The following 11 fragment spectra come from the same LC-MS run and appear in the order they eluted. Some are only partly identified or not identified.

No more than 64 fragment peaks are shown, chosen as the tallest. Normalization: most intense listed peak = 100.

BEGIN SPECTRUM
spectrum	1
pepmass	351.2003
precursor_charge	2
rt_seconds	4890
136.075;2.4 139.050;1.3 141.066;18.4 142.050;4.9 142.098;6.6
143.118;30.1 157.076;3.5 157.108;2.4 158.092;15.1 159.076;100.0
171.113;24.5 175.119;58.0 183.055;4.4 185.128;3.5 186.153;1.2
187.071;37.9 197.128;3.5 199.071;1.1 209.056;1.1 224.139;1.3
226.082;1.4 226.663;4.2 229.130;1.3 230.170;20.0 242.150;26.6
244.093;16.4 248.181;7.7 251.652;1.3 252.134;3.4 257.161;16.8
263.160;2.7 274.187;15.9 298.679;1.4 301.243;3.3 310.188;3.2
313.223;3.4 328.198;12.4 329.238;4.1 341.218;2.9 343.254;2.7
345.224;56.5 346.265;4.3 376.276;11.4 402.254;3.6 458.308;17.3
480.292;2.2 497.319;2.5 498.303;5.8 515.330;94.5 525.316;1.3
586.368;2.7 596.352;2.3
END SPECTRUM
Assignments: y1 +R (175.119) | y3 +GL (345.224) | y4 +L (458.308) | y5 +G (515.330) | b2 +[+42.0106]-SG (187.071) | b3 +G (244.093) | y1-18 (157.108) | y1-17 (158.092) | y3-17 (328.198) | y5-17 (498.303) | b3-18 (226.082) | a2 (159.076) | int GL-28 (143.118) | int GL (171.113) | int GLGL (341.218)
Sequence: [+42.0106]-SGGLGLR
ID confidence: 50%

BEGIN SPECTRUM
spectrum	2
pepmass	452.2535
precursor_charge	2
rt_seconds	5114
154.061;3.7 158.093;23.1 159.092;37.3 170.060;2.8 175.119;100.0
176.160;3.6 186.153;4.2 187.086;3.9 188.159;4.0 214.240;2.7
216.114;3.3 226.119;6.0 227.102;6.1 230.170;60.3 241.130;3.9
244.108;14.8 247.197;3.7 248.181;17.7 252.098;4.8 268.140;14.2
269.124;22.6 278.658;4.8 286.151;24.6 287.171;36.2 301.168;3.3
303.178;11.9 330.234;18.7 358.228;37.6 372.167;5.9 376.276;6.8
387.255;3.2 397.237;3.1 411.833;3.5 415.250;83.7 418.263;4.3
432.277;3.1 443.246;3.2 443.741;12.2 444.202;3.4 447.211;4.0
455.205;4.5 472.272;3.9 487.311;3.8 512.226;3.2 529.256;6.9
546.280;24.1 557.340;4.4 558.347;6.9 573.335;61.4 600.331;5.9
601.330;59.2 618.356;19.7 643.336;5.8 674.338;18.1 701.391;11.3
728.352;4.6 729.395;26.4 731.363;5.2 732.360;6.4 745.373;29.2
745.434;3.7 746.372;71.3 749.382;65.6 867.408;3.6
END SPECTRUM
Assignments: none
Sequence: not identified

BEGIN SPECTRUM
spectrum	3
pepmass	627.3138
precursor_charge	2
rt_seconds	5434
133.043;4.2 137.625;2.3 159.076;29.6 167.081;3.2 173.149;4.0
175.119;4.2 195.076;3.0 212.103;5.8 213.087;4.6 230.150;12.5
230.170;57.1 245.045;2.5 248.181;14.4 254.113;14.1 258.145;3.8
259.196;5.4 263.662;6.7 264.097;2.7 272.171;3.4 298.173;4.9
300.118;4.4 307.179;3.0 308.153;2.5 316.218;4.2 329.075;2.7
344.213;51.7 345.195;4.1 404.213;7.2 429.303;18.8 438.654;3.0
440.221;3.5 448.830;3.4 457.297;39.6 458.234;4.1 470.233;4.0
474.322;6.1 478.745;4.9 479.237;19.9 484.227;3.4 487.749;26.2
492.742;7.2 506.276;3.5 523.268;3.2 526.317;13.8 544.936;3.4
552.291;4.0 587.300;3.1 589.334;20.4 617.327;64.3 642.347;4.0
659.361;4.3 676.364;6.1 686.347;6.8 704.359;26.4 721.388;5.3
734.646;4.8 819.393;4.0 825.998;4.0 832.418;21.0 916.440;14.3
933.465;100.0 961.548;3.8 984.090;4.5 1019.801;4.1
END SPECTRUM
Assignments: none
Sequence: unassigned

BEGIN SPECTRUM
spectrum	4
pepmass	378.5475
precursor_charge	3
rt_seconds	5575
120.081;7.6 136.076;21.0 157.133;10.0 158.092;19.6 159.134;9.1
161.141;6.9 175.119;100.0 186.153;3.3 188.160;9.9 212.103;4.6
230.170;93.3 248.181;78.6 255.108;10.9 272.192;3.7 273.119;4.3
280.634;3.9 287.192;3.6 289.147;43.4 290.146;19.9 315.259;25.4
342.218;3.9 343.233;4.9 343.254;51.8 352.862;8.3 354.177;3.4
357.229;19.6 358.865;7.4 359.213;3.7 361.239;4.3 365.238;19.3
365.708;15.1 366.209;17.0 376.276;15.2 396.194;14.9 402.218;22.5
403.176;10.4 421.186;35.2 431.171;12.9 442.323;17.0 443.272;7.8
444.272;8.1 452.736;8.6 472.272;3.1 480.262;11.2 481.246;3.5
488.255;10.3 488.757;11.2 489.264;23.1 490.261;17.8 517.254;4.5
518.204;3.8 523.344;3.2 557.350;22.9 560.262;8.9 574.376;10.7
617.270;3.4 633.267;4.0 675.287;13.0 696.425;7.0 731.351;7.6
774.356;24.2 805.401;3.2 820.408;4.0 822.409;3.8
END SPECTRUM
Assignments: y1 +R (175.119) | y2 +D (290.146) | y3 +M (421.186) | y4^2 +R (289.147) | y6^2 +VD (396.194) | b1 +[+229.1629]-I (343.254) | b2 +V (442.323) | b3 +D (557.350) | b4^2 +R (357.229) | b6^2 +MD (480.262) | y1-17 (158.092) | y2-17 (273.119) | y3-18 (403.176) | y4-17 (560.262) | y4-17^2 (280.634) | y5-17 (675.287) | y6-17 (774.356) | b4-17 (696.425) | a1 (315.259) | int DRMD (518.204) | tag ion (230.170)
Sequence: [+229.1629]-IVDRMDR
ID confidence: 98%
Bond coverage: 6 of 6; Protein: Reticulocalbin-3 (RCN3, Q96D15); Taxon: Homo sapiens

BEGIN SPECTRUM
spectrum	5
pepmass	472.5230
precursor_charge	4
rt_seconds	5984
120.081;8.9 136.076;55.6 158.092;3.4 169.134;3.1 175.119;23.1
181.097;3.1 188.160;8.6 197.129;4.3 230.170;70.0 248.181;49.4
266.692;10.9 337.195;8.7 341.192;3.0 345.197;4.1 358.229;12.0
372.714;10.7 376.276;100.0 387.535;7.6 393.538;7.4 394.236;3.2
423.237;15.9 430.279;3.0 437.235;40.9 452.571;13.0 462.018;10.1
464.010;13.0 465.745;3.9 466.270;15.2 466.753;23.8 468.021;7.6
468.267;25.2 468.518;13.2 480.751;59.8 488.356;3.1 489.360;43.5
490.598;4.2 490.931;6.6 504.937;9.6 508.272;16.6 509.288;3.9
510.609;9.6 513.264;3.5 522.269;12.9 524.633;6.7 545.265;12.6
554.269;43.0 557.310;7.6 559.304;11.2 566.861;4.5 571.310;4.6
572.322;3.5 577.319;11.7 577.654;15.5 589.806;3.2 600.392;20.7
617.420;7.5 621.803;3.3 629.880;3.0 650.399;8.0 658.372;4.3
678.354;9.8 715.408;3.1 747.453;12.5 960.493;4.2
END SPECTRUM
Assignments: none
Sequence: none found

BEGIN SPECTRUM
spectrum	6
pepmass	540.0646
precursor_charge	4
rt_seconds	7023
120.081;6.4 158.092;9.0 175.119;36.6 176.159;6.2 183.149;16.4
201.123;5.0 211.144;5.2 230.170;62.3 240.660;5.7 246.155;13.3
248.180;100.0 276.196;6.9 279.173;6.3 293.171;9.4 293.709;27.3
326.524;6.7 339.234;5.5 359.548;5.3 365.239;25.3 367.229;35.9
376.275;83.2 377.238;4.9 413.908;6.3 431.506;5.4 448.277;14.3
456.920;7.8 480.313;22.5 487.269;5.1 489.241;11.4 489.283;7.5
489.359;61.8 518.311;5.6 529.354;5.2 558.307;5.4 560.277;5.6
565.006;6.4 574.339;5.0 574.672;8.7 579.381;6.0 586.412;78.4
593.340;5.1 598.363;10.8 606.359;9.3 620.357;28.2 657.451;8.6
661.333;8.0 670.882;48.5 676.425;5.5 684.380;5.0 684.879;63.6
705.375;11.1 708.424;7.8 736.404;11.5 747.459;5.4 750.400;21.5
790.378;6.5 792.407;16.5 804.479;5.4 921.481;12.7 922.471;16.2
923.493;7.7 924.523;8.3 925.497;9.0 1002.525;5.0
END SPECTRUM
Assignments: none
Sequence: no reliable match

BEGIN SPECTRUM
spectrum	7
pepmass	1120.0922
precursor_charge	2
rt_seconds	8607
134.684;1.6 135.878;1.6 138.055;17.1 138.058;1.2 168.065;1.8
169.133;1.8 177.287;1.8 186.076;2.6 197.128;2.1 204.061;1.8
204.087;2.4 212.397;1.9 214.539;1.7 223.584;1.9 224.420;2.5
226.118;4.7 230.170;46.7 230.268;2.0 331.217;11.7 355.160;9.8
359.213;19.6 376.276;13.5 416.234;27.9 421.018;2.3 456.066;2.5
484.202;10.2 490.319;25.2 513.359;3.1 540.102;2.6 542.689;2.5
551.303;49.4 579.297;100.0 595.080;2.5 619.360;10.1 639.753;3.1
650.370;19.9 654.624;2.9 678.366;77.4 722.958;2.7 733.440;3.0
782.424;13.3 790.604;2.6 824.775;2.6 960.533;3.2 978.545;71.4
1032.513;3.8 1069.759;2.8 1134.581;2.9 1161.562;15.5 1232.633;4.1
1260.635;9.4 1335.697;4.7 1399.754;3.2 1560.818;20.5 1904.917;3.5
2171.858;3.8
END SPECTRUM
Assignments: none
Sequence: no reliable match

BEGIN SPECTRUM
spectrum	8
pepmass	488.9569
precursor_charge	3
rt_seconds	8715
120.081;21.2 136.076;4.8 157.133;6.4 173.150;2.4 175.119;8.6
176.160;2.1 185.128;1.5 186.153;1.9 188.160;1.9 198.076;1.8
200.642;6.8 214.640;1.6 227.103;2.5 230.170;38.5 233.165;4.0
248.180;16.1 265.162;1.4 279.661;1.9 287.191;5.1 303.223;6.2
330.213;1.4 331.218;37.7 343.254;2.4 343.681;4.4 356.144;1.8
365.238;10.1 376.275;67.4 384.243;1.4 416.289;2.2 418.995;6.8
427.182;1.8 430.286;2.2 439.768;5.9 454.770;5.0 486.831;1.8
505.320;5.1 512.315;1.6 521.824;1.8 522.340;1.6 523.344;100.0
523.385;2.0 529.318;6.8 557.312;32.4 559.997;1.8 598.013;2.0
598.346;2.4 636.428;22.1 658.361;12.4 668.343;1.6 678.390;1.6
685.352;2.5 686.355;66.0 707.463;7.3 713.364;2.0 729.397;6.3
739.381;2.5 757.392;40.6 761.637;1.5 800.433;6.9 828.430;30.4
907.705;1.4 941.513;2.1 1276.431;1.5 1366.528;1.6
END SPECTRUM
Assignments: none
Sequence: not identified

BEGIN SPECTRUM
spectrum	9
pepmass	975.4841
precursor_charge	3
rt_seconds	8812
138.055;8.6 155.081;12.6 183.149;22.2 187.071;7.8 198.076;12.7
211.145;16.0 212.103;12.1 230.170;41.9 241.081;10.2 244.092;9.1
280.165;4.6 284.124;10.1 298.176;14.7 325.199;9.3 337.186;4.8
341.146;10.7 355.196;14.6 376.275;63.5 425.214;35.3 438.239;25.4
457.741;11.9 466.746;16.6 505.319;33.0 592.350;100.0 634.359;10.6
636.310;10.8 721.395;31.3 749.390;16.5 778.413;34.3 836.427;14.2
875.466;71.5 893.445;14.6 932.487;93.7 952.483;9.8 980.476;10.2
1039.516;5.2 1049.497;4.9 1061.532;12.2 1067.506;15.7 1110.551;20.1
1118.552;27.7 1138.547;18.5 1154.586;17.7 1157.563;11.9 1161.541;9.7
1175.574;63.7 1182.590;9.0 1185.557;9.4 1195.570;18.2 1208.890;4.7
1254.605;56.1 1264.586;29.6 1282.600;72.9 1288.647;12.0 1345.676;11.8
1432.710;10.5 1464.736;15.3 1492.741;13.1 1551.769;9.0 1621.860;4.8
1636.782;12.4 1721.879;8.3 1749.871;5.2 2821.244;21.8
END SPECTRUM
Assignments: none
Sequence: unknown

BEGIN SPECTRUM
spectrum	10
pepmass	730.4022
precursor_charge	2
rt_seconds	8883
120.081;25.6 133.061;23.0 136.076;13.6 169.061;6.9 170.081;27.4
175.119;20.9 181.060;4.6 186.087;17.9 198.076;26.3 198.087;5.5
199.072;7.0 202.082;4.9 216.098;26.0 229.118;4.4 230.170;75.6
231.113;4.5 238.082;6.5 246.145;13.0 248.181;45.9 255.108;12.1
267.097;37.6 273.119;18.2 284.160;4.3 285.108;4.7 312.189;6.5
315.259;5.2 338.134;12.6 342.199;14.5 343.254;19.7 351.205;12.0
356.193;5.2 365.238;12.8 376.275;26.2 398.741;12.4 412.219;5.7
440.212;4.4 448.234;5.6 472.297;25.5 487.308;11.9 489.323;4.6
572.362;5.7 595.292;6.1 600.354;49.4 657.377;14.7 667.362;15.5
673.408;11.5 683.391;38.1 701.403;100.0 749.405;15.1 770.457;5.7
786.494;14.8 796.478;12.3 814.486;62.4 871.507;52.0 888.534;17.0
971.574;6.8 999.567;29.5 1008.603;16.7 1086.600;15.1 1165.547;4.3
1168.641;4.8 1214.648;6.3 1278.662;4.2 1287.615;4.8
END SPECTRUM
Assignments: y1 +N (133.061) | y2 +L (246.145) | b1 +[+229.1629]-L (343.254) | b2 +E (472.297) | b3 +Q (600.354) | b4 +T (701.403) | b5 +L (814.486) | b6 +G (871.507) | b7 +Q (999.567) | b8 +S (1086.600) | b9 +Q (1214.648) | y2-17 (229.118) | y3-18 (356.193) | b4-18 (683.391) | b5-18 (796.478) | a1 (315.259) | a3 (572.362) | a4 (673.408) | a5 (786.494) | a7 (971.574) | int GQ (186.087) | int QS-18 (198.087) | int QS (216.098) | int GQS-18 (255.108) | int GQS (273.119) | tag ion (230.170)
Sequence: [+229.1629]-LEQTLGQSQLN
ID confidence: 99%
Bond coverage: 10 of 10; Protein: Sodium/hydrogen exchanger 9 (SLC9A9, Q8IVB4); Taxon: Homo sapiens

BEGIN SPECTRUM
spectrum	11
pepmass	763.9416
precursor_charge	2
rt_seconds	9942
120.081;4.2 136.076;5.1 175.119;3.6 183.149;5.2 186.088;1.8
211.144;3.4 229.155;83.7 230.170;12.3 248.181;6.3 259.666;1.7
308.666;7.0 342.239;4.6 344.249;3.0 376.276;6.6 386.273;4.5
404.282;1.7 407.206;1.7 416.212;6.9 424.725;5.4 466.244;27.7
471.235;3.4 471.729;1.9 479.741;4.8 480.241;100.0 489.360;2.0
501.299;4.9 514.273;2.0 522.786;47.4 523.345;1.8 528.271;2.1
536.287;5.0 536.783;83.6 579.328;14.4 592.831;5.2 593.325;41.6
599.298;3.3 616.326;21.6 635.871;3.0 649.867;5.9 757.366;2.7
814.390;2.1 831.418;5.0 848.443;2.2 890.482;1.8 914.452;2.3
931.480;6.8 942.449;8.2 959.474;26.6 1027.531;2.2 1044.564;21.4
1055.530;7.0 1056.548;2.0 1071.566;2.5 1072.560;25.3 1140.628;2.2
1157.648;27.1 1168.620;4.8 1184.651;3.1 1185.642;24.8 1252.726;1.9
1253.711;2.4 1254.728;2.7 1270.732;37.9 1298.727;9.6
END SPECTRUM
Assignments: none
Sequence: unidentified

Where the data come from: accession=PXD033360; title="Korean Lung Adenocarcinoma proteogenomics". Sample organism: Homo sapiens. Experimental condition: material: lung tissue; clinical group: never-smoker lung adenocarcinoma without EGFR or ALK alteration; extract: tryptic peptides, high-pH reversed-phase fraction, global proteome; fraction: 14. Peptides were produced with trypsin as the protease. The measurements used Q Exactive as the mass spectrometer and HCD for fragmentation.